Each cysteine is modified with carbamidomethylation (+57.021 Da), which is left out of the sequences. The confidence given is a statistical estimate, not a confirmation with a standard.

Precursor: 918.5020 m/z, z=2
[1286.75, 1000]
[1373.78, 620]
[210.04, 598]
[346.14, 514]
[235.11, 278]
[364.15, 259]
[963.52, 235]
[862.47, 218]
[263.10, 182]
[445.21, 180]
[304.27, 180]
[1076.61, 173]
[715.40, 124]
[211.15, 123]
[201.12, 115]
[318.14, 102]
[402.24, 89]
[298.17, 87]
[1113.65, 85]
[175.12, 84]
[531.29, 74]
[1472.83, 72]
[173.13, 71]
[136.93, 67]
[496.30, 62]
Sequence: DFTVSPLLTFALENLR
Confidence in the match: 99%
Formula: C85H134N20O25; Calculated mass: 1834.9829 Da; Precursor mass error: +3.6 ppm; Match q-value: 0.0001; Source protein: Uncharacterized protein (TGGT1_269620, S7WDN8); Position in protein: 508-523; Observed mass: 1834.989 Da
Annotation:
y1: 175.12
y3: 402.24
y4: 531.29
y6: 715.40
y7: 862.47
y8: 963.52
y9: 1076.61
y11: 1286.75
y12: 1373.78
y13: 1472.83
b2: 263.10
b3: 364.15
b3-H2O: 346.14
b4-H2O: 445.21
a2: 235.11
int(TV-CO): 173.13
int(TV): 201.12
int(PL): 211.15
int(SPL): 298.17

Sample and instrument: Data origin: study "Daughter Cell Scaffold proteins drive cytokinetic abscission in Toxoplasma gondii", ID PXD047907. Taxonomy: Toxoplasma gondii GT1. Sample conditions: material: tachyzoites. Proteins were proteolysed with trypsin. Measurements were performed with Q Exactive as the instrument.